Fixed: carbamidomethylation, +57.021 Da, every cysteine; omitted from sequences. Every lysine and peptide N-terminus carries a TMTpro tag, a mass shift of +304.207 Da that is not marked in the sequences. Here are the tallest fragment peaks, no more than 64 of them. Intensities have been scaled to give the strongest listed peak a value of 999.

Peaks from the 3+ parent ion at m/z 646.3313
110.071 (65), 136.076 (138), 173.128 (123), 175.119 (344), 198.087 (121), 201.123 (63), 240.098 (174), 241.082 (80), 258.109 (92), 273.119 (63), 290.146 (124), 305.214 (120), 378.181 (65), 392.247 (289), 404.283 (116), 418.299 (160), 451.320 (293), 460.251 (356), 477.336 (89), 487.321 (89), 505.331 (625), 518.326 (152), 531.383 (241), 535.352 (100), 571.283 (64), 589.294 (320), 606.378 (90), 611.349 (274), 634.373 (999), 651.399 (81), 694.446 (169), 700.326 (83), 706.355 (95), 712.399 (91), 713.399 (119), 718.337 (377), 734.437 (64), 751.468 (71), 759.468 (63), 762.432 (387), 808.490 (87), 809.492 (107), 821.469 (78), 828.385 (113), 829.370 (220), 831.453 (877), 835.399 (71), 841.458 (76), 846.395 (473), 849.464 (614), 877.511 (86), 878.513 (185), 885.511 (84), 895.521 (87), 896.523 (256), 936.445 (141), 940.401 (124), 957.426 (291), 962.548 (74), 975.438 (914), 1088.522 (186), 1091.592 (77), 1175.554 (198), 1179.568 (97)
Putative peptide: SIEQSIEQEEGLN[Deamidated]R
Conf.: secure, 99%
Not ruled out: none
Calculated monoisotopic mass: 1935.9710 Da | Mass error: +0.5 ppm | Explained intensity: 70% | Backbone bonds with an ion: 12 of 13 | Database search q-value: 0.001
Annotation: b3 634.37, y8 975.44, b5-H2O 831.45, b2 505.33, b5 849.46, y7 846.40, b4 762.43, y6 718.34, y4 460.25, y1 175.12, y5 589.29, y8-H2O 957.43, b1 392.25, y7-NH3 829.37, y10 1175.55, y9 1088.52, internal EQ-H2O 240.10, y2 290.15, internal SI-CO 173.13, cleaved tag 305.21, y7-H2O 828.39, internal EQ 258.11, a3 606.38, b2-H2O 487.32, a2 477.34, y6-H2O 700.33, a5 821.47, b7 1091.59, b6 962.55, y5-H2O 571.28, a4 734.44, y2-NH3 273.12, internal SI 201.12

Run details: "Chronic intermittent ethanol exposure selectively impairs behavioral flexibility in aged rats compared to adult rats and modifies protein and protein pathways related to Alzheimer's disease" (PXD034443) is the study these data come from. The origin of the sample is Rattus norvegicus. The sample: material: hippocampus; time: young adult (8 weeks old at start); tmt mix: ethanol gavage and water gavage rats; fraction: 3. Cleavage enzyme: trypsin. Recorded on Q Exactive HF.